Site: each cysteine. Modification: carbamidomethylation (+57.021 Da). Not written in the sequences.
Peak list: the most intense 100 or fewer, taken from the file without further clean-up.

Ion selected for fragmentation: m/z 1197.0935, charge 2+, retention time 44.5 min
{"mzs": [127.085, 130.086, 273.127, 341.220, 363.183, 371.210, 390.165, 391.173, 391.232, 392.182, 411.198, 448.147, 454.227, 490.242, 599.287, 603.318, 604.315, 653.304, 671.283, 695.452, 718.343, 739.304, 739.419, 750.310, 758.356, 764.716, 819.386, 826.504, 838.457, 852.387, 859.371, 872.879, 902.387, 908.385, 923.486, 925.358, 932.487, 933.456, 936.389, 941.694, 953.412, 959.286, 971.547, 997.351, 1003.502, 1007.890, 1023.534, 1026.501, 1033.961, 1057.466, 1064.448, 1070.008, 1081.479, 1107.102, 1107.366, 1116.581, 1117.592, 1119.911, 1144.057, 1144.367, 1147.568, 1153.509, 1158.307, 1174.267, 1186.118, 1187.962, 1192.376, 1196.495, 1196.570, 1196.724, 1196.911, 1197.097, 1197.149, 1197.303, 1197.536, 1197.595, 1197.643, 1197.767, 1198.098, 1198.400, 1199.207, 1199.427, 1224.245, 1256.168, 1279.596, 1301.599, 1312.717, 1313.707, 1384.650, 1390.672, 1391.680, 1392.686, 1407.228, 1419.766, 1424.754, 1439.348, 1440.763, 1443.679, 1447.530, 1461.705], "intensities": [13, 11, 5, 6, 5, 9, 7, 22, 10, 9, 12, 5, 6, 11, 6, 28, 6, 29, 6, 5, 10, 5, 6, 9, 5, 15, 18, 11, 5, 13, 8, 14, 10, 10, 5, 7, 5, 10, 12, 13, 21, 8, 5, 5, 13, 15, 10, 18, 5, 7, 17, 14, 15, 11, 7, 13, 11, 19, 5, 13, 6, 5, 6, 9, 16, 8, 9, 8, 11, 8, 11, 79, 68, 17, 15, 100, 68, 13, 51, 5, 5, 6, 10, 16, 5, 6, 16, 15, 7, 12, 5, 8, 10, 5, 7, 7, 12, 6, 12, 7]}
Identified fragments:
130.086,y1-NH3
391.173,internal WGF
391.232,y3
411.198,internal GQQP
490.242,b4
603.318,y5
653.304,b5
718.343,y6
750.310,b6-H2O
819.386,y7
932.487,y8
936.389,b8-NH3
953.412,b8
1003.502,y9
1064.448,b9-NH3
1081.479,b9
1116.581,y10
1117.592,y10 13C
1147.568,y20^2
1197.097,precursor^2
1312.717,y12
1390.672,b12
1391.680,b12 13C
1392.686,b12 13C2
1440.763,y13
1443.679,b13-H2O
1461.705,b13
Best hit: VWGFYDGQQPVLAITDPDMIK, 0.99
PTMs: none; Error: -2.0 ppm; Species: Homo sapiens; Measured neutral mass: 2392.172 Da

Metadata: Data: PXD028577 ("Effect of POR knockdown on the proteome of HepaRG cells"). Organism of origin: Homo sapiens. Proteomic effects of CRISPR/Cas9-mediated POR knockdown in the human hepatic cell line HepaRG were studied. Two independent POR knockdown lines were compared with a vector control line using label-free LC-MS/MS, with three biological replicates each. The sample: strain: HepaRG; material: differentiated HepaRG cells. enzyme=trypsin. The instrument was 6550 iFunnel Q-TOF LC/MS.